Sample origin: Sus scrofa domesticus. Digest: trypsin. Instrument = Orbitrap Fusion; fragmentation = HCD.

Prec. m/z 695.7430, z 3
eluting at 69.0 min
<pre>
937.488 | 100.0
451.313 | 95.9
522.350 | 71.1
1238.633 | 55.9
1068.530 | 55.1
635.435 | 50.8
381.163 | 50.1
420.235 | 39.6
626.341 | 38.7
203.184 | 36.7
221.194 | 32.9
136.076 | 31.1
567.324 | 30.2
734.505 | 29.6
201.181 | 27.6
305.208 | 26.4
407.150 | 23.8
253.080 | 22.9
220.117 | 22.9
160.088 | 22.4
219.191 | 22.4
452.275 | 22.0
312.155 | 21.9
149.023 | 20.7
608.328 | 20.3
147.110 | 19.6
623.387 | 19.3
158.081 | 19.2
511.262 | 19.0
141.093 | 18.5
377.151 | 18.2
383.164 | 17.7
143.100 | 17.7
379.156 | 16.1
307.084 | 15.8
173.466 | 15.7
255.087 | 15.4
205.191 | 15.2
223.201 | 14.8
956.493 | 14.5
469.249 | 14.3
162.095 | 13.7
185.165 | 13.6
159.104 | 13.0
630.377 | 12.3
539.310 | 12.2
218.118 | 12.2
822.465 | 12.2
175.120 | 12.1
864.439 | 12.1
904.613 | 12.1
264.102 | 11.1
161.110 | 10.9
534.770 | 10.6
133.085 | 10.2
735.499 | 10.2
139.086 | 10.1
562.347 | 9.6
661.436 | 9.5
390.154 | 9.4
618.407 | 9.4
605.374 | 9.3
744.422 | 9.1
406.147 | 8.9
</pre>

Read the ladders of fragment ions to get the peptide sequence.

The precursor at m/z 695.7430 with charge 3+ has a neutral mass of 2084.207 Da.

y ladder, read from the C-terminal end, beginning with water plus a proton (19.018):
y1 451.313: +432.295 = K(+304.21)
y2 522.350: +71.037 = A
y3 635.435: +113.085 = L/I
y4 734.505: +99.070 = V
y6 904.613: +170.108 = a gap, perhaps A + V, or G + L/I
MH+ - last y ion: 1180.60 = residues left unassigned

b series (read from the N-terminus; start 1.007, a proton):
b1 452.275: +451.268 = F with the terminal +304.21
b2 539.310: +87.035 = S
b3 626.341: +87.031 = S
b5 822.465: +196.124 = a gap, perhaps P + V
b6 937.488: +115.023 = D
b7 1068.530: +131.042 = M
b9 1238.633: +170.103 = a gap, perhaps A + V, or G + L/I

Across the two ladders, b 1068.530 to the complement of y 904.613: 113.08 = L/I
Across the two ladders, b 1238.633 to the complement of y 904.613: 57.02 = G
Across the two ladders, b 1238.633 to the complement of y 734.505: 113.08 = L/I

Result: [+304.2054]-FSS<196.124>DMLGLVLAK[+304.2054], incomplete where a mass is shown. Read L as L or I.

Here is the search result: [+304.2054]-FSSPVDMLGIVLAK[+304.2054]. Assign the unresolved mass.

196.124 = PV (calculated 196.121)
The peptide's calculated mass is 2084.217 Da.

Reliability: 99%
Identified fragments: 312.16 is int. PVD | 451.31 is y1 | 452.28 is b1 | 522.35 is y2 | 539.31 is b2 | 608.33 is b3-H2O | 618.41 is y3-NH3 | 626.34 is b3 | 635.44 is y3 | 734.51 is y4 | 822.47 is b5 | 904.61 is y6 | 937.49 is b6 | 1068.53 is b7 | 1238.63 is b9